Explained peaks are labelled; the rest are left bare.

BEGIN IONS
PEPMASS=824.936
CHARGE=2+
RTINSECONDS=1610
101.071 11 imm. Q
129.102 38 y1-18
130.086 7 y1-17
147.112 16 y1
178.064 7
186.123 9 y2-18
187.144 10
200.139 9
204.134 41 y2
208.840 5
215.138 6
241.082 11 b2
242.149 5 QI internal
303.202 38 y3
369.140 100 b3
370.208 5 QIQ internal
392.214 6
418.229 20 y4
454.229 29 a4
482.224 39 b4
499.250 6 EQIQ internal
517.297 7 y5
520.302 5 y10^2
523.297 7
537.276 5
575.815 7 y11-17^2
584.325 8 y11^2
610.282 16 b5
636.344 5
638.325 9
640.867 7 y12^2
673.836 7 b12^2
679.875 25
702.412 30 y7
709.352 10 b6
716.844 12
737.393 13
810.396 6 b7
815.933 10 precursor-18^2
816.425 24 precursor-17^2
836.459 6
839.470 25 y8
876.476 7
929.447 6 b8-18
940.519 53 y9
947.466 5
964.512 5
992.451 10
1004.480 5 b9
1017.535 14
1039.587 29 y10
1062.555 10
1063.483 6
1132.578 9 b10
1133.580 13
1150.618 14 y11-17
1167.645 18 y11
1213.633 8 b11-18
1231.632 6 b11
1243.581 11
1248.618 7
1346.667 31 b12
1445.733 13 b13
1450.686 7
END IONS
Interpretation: (pyro)-QEQIQVTHGKVDVGK
Certainty: 99%
Lower-ranked matches: none
Mods: cyclisation to pyroglutamate on the N-terminus; Molecular formula: C71H117N21O24; Monoisotopic mass: 1647.8580 Da; Matched intensity: 77%; Bonds covered: 13 of 14; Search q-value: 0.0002; Measured neutral mass: 1647.857 Da

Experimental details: Sample: Homo sapiens. Sample details: material: right atrium biopsy; clinical group: mitral valve regurgitation; fraction: 1. Enzyme: trypsin. Note that the data were acquired on Q Exactive with HCD fragmentation.